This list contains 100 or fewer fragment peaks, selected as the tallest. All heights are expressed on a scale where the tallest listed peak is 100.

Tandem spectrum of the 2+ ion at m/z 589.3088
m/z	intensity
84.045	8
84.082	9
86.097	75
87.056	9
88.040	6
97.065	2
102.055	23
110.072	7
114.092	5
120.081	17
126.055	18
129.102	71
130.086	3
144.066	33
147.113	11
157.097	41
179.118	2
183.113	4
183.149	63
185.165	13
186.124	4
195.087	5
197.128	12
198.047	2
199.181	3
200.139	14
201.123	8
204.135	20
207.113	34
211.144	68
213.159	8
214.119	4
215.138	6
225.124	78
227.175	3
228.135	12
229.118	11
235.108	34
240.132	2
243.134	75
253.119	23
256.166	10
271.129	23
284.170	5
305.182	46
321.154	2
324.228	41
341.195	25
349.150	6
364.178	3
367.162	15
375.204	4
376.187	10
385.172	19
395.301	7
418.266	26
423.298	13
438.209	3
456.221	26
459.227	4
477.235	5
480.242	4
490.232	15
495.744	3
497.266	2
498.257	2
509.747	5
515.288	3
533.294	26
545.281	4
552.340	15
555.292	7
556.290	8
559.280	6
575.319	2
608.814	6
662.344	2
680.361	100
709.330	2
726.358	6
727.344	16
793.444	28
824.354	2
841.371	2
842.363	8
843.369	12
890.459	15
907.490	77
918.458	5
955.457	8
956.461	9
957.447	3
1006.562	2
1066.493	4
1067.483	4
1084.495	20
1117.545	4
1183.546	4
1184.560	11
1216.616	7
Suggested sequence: (ac)-EVNIFDITGK
Confidence: 0.75
Next best: n/a
Observed mass: 1176.603 Da
Fragment ions:
84.045 imm. E-H2O
84.082 imm. K-NH3
86.097 imm. L/I
87.056 imm. N
88.040 imm. D
102.055 imm. E
120.081 imm. F
129.102 y1-H2O
130.086 y1-NH3
144.066 a1
147.113 y1
186.124 y2-H2O
197.128 IT-H2O internal
200.139 NI-CO internal
201.123 DI-CO internal
204.135 y2
214.119 VN internal
215.138 IT internal
228.135 NI internal
229.118 DI internal
243.134 a2
253.119 b2-H2O
271.129 b2
305.182 y3
367.162 b3-H2O
375.204 NIF internal
376.187 IFD internal
385.172 b3
418.266 y4
477.235 FDIT internal
480.242 b4-H2O
490.232 NIFD internal
498.257 b4
515.288 y5-H2O
533.294 y5
680.361 y6
793.444 y7
890.459 y8-NH3
907.490 y8
1006.562 y9

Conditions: Sample species: Flavobacterium johnsoniae. Sample conditions: strain: CJ1827 (streptomycin-resistant derivative of ATCC 17061); material: cell lysate; medium: Casitone Yeast Extract (CYE); extract: anti-GFP co-immunoprecipitation after DSSO cross-linking. The protease used was trypsin. The experiment used Q Exactive Plus as its mass spectrometer. Peaks come from MaxQuant's processed lists, in which most multiply charged fragments are given as 1+.